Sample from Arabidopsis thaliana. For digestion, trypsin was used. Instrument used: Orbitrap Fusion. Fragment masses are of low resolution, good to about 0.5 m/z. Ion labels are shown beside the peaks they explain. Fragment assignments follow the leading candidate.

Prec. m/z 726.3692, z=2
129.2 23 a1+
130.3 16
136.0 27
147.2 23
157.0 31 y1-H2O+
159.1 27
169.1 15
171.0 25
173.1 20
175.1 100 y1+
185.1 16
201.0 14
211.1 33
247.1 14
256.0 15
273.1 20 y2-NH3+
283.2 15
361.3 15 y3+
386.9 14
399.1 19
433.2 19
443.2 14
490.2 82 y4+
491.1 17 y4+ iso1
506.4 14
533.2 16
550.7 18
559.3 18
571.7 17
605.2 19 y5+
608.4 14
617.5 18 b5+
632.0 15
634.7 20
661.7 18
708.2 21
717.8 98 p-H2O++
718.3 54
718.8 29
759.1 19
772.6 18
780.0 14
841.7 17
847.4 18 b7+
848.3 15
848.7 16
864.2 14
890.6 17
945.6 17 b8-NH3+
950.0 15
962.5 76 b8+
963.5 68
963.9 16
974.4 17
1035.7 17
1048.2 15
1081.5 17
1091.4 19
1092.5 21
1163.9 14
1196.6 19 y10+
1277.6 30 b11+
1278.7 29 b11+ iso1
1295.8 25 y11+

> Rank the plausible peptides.
  RVTFLVMDEADR | 99%

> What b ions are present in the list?
b5, b7, b8 and b11.

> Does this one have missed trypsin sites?
Count: 1. Location: after R1.